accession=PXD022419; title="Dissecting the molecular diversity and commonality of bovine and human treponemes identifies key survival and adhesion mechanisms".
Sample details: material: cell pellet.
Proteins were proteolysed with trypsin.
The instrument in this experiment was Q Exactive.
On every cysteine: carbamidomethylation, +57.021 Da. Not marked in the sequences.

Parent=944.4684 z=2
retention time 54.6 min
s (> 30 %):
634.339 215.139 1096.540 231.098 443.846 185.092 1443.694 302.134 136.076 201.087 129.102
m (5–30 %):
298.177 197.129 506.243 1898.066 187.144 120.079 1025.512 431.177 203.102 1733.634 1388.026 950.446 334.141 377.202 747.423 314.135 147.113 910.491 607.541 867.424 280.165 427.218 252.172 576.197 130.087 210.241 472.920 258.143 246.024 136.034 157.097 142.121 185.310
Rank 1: LTTEAEFADYIKETEK - 0.99
Modifications: none | Backbone bonds with an ion: 10 of 15 | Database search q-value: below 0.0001 | Measured neutral mass: 1886.922 Da | Order not fixed by the main ion series: L1-T2, T3-E4, A5-F7, T14-E15
Explained peaks:
  634.339 y(5)+
  215.139 b(2)+
  1096.540 y(9)+
  231.098 int TE
  185.092 int TT-H2O
  1443.694 y(12)+
  302.134 int TEA
  136.076 imm. Y
  201.087 int EA
  129.102 y(1)-H2O+
  298.177 b(3)-H2O+
  197.129 b(2)-H2O+
  506.243 y(4)+
  187.144 a(2)+
  120.079 imm. F
  1025.512 y(8)+
  431.177 int TEAE
  203.102 int TT
  334.141 int FAD
  377.202 y(3)+
  747.423 y(6)+
  147.113 y(1)+
  910.491 y(7)+
  427.218 b(4)-H2O+
  130.087 y(1)-NH3+
  258.143 y(2)-H2O+